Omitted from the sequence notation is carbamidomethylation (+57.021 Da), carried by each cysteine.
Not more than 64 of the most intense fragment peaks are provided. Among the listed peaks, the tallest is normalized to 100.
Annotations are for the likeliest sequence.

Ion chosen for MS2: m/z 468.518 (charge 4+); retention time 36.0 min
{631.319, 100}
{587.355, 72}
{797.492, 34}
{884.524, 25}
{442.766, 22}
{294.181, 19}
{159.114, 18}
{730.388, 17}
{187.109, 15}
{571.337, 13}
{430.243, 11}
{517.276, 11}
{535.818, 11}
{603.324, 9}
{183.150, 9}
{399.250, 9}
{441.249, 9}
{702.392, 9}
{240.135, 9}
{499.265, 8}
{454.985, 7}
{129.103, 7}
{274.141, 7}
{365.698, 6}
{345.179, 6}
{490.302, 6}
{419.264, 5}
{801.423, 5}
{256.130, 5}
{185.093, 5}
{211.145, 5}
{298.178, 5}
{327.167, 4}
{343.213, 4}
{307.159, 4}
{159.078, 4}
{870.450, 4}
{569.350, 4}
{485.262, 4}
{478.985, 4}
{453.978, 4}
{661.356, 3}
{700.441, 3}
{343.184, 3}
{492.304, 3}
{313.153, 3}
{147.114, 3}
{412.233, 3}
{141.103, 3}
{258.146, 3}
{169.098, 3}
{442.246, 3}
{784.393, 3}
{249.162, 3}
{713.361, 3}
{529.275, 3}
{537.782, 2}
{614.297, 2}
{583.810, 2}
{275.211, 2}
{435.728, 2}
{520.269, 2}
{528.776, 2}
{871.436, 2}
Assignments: 129.10 [y1-H2O], 141.10 [int. PA-CO], 147.11 [y1], 159.08 [int. AS], 159.11 [int. SV-CO], 169.10 [int. PA], 183.15 [int. PI-CO], 185.09 [int. SP], 187.11 [int. SV], 211.15 [int. PI], 240.14 [int. VAS-H2O], 256.13 [int. SVS-H2O], 258.15 [int. VAS], 274.14 [int. SVS], 275.21 [y2], 294.18 [y6++], 298.18 [int. SPI], 307.16 [b6-H2O++], 313.15 [int. PAGS], 343.21 [b3], 345.18 [int. ASVS], 365.70 [b7++], 399.25 [y8++], 412.23 [b4-H2O], 419.26 [y4], 430.24 [b4], 435.73 [b9-H2O++], 441.25 [int. PAGSK], 442.77 [y9++], 485.26 [b10-H2O++], 490.30 [y5], 492.30 [y10++], 499.27 [b5-H2O], 517.28 [b5], 528.78 [b11-H2O++], 529.28 [b11-NH3++], 535.82 [y11++], 537.78 [b11++], 571.34 [y12++], 587.36 [y6], 603.32 [a6], 614.30 [b6-NH3], 631.32 [b6], 700.44 [y7], 702.39 [a7], 713.36 [b7-NH3], 730.39 [b7], 784.39 [b8-NH3], 797.49 [y8], 801.42 [b8], 870.45 [b9-H2O], 871.44 [b9-NH3], 884.52 [y9]
Candidates:
1) RSVSSNVASVSPIPAGSKK, probability 0.99
Formula: C79H139N25O27 | Share of listed intensity explained: 93% | Species: Homo sapiens | Observed mass: 1870.043 Da | Order not shown by the fragments: R1-V3, G16-S17

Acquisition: Sample: Homo sapiens. The experiment used HCD for fragmentation.